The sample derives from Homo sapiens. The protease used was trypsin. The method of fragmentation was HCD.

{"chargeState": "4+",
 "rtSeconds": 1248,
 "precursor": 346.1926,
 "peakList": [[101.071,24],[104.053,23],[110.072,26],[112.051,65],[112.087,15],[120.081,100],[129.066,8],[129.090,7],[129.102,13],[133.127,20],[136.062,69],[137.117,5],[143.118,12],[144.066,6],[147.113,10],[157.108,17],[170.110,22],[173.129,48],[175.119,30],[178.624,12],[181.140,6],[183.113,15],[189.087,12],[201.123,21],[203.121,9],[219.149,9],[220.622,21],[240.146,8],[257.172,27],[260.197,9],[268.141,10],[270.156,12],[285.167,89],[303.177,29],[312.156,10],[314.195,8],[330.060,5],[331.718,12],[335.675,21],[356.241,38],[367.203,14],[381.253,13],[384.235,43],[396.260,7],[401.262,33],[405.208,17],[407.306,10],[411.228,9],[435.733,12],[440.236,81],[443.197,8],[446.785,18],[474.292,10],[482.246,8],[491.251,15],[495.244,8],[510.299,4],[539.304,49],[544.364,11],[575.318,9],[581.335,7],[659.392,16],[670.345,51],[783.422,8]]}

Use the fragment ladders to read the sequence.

Precursor m/z 346.1926 at 4+ works out to 1380.741 Da neutral mass.

y-ion ladder, read starting at the C-terminus, from H2O plus a proton (19.018):
y1 175.119: +156.101 = R
y2 303.177: +128.058 = Q
y3 440.236: +137.059 = H
y4 539.304: +99.068 = V
y5 670.345: +131.041 = M
y6 783.422: +113.077 = L/I
Final y -> MH+: 598.33 = residues not identified by this step

With a proton (1.007) as the starting point, the b ladder from the N-terminus reads:
b2 285.167: +284.160 = perhaps Q + R (order unknown)
b3 384.235: +99.068 = V

Joining the ladders at b 384.235 and y 783.422: 215.10 = perhaps N + T, or Q + S (order unknown)

Together the steps give <gap 284.160>V<gap 215.10>LMVHQR, with each open stretch written as its mass. L stands for leucine or isoleucine, which have the same mass.

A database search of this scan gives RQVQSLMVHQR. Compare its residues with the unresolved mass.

284.160: RQ, 284.160 by calculation
215.10: QS, 215.091 by calculation
Calculated mass 1380.741 Da; observed 1380.741 Da.

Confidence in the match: 0.99
Fragment annotation: 285.167 b2; 440.236 y3; 670.345 y5; 539.304 y4; 173.129 int(SL-CO); 384.235 b3; 356.241 a3; 175.119 y1; 303.177 y2; 257.172 a2; 110.072 Imm-H; 101.071 Imm-Q; 104.053 Imm-M; 220.622 y3++; 201.123 int(SL); 335.675 y5++; 157.108 y1-H2O; 183.113 int(SL-H2O); 491.251 y8-NH3++; 112.087 Imm-R-NH3; 270.156 y4++; 435.733 y7++; 268.141 b2-NH3; 783.422 y6